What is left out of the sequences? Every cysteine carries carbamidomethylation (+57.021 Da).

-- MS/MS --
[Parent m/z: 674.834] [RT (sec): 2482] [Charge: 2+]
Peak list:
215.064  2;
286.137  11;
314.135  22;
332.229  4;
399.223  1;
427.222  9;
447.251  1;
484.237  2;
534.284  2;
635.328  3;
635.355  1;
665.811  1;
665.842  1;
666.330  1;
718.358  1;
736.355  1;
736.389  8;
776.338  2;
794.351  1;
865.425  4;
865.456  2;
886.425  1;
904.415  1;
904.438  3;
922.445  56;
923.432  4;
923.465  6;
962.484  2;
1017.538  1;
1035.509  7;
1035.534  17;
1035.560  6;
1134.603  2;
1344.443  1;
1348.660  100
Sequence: (+42.01)-GDVIGETTSDGKK
Chance of being right: 99%
Mods: acetylation on the N-terminus; Cleavages seen: 9 of 12; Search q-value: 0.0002; Species: Fasciola hepatica; Neutral mass: 1347.653 Da
Assigned peaks:
| m/z | ion |
|---|---|
| 215.064 | b2+ |
| 286.137 | a3+ |
| 314.135 | b3+ |
| 332.229 | y3+ |
| 399.223 | a4+ |
| 427.222 | b4+ |
| 447.251 | y4+ |
| 484.237 | b5+ |
| 534.284 | y5+ |
| 635.328 | y6+ |
| 666.330 | prec-NH3++ |
| 736.389 | y7+ |
| 865.425 | y8+ |
| 904.438 | y9-H2O+ |
| 922.445 | y9+ |
| 1017.538 | y10-H2O+ |
| 1035.534 | y10+ |
| 1134.603 | y11+ |
| 1348.660 | prec+ |

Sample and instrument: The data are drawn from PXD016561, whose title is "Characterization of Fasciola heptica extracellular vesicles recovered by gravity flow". Organism: Fasciola hepatica. The sample: material: extracellular vesicles from excretory-secretory products; time: adult stage, 5 h culture; extract: gravity flow dialysis isolation. Digest: trypsin.